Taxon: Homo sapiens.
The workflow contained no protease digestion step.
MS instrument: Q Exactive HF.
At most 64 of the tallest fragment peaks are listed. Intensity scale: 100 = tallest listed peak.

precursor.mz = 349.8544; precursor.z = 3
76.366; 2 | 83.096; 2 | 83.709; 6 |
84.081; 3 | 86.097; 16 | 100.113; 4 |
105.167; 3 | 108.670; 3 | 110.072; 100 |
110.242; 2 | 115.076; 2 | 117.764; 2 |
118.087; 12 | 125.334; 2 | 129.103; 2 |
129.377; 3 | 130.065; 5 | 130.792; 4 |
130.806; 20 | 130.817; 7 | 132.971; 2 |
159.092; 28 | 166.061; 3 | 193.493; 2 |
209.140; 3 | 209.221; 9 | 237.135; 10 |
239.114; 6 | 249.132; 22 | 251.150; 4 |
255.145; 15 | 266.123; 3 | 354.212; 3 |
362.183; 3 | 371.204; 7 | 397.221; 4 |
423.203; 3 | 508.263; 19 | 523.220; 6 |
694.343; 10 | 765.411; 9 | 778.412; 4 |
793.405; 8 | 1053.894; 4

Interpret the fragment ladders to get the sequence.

The precursor sits at m/z 349.8544 with charge 3+, so the neutral mass is 1046.541 Da.

For the y series, read from the C-terminus and start from water plus a proton (19.018):
y1 118.087: +99.069 = V
y2 255.145: +137.058 = H
y3 354.212: +99.067 = V
Whole peptide (MH+) minus the last y ion: 693.34 = a stretch of undetermined residues

b ladder from the N-terminus, baseline proton = 1.007:
b ion 371.204: +370.197 = a stretch of undetermined residues
b ion 508.263: +137.059 = H
b ion 694.343: +186.080 = W
b ion 793.405: +99.062 = V
Taking water and the last b ion from MH+ leaves 236.13 = possibly H + V (order not shown)

Sequence with mass gaps: [370.197]HWVHV.

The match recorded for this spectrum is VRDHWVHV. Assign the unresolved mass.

VRD accounts for the 370.197 gap (calc. 370.196).
Whole peptide: calculated 1046.541 Da, measured 1046.541.

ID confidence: 0.99
Ions assigned: 110.072 [H immonium], 118.087 [y1+], 159.092 [W immonium], 237.135 [y2-H2O+], 255.145 [y2+], 354.212 [y3+], 371.204 [b3+], 508.263 [b4+], 694.343 [b5+], 765.411 [a6+], 793.405 [b6+]